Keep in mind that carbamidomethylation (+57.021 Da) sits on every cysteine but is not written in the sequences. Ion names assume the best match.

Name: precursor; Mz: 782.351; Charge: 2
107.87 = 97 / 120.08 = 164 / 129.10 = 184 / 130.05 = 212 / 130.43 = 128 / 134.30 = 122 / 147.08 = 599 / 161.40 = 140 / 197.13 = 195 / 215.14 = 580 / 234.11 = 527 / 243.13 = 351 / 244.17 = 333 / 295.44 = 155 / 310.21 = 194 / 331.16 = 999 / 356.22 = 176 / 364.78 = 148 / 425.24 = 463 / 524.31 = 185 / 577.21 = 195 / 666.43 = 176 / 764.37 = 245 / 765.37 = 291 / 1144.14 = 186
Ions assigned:
130.05	y1-NH3
147.08	y1
215.14	a2
234.11	y2
243.13	b2
331.16	y3
356.22	b3
425.24	b4-H2O
524.31	b5-H2O
Ranking:
* EILSVDCSTNNPSQ (90%)
Chemical formula: C62H102N18O27S
Calculated monoisotopic mass: 1562.6883 Da
Bonds covered: 5 of 13
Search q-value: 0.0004
Source protein: Clusterin (CLU, P10909)
Protein positions: 307-320
Neutral mass: 1562.687 Da

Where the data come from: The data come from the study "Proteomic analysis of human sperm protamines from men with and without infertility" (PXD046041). Sampled organism(s): Homo sapiens. Proteolysis: trypsin. For these measurements the instrument was Orbitrap Fusion Lumos.